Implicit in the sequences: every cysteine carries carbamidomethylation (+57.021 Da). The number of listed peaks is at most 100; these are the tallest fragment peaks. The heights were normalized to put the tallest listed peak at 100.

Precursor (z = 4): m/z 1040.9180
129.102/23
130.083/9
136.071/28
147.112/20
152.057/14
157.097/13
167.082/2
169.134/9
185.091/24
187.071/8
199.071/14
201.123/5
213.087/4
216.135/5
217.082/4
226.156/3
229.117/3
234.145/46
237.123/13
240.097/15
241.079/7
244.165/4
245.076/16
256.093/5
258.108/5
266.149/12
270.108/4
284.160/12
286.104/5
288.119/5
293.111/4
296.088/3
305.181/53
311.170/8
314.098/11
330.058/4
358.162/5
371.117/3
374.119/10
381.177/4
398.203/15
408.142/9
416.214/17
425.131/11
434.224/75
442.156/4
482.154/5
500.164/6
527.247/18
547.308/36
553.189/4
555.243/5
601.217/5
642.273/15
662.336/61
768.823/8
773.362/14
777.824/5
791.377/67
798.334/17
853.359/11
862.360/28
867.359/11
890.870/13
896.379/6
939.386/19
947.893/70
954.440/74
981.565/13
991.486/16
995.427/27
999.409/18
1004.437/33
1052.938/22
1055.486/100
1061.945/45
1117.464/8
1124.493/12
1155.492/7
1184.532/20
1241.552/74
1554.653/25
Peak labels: 129.102 is y1-H2O, 147.112 is y1, 157.097 is a2, 167.082 is b2-H2O, 185.091 is b2, 187.071 is int(EG), 201.123 is int(VT), 216.135 is y2-H2O, 217.082 is int(ED-CO), 229.117 is int(LD), 234.145 is y2, 240.097 is int(EQ-H2O), 245.076 is int(ED), 258.108 is int(EQ), 266.149 is b3-H2O, 270.108 is int(GET-H2O), 284.160 is b3, 288.119 is int(GET), 293.111 is int(YE), 305.181 is y3, 311.170 is int(PVN), 358.162 is int(LDE), 374.119 is int(DEE), 381.177 is b4-NH3, 398.203 is b4, 408.142 is int(YED), 416.214 is y4-H2O, 434.224 is y4, 527.247 is b5, 547.308 is y5, 555.243 is int(PVNED), 642.273 is b6, 662.336 is y6, 773.362 is y7-H2O, 777.824 is y14-H3PO4++, 791.377 is y7, 798.334 is b15++, 853.359 is b17-H2O++, 862.360 is b17++, 890.870 is b18++, 939.386 is b19-NH3++, 947.893 is b19++, 954.440 is y8, 995.427 is b20-H2O++, 999.409 is b9, 1004.437 is b20++, 1052.938 is b21-H2O++, 1055.486 is y9, 1061.945 is b21++, 1117.464 is b22-H2O++, 1155.492 is b11, 1184.532 is y10, 1241.552 is y11, 1554.653 is y14-H3PO4
Rank 1: SPVNEDNQDGVTHSDGAGNLDEEQDS[+79.9663]EGETYEDIEASK - confident
Elemental formula: C163H247N46O80P; Calculated monoisotopic mass: 4159.6411 Da; Bond coverage: 24 of 37; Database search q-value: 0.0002; Protein match: FYN-binding protein 1 (FYB1, O15117); Measured neutral mass: 4159.643 Da

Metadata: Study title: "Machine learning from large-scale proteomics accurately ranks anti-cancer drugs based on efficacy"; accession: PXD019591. The biological source of the sample is Homo sapiens. Recorded for this sample: material: cancer cell line. The protein sample was treated with trypsin for digestion. The instrument was Q Exactive Plus.